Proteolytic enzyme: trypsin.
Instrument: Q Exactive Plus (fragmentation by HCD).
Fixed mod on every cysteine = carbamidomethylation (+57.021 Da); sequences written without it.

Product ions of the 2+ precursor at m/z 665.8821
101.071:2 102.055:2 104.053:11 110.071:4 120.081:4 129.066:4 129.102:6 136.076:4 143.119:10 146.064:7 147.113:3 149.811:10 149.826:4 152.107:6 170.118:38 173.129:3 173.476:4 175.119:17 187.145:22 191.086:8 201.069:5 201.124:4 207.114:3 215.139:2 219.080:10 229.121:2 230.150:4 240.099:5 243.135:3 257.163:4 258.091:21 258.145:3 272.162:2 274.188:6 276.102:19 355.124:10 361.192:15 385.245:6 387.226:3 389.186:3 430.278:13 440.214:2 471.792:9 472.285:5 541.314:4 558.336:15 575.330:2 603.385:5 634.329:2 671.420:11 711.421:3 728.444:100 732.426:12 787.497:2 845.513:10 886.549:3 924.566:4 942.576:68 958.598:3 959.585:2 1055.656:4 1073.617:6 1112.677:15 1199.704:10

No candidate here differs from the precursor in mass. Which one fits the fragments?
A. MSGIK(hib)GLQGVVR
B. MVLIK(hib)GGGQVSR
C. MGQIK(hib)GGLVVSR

The answer is A, MSGIK(hib)GLQGVVR. Compare the matched b and y ions: 14 for A, 4 for B and 2 for C.

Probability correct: 90%
Ion assignments: 175.12 (y(1)) | 274.19 (y(2)) | 430.28 (y(4)) | 558.34 (y(5)) | 671.42 (y(6)) | 728.44 (y(7)) | 942.58 (y(8)) | 471.79 (y(8)(2+)) | 1055.66 (y(9)) | 1112.68 (y(10)) | 1199.70 (y(11)) | 219.08 (b(2)) | 276.10 (b(3)) | 389.19 (b(4)) | 257.16 (y(2)-NH3) | 541.31 (y(5)-NH3) | 711.42 (y(7)-NH3) | 201.07 (b(2)-H2O) | 258.09 (b(3)-H2O) | 191.09 (a(2)) | 361.19 (a(4)) | 258.15 (int SGI) | 272.16 (int K(hib)G) | 385.25 (int GIK(hib)) | 101.07 (Imm-Q) | 104.05 (Imm-M)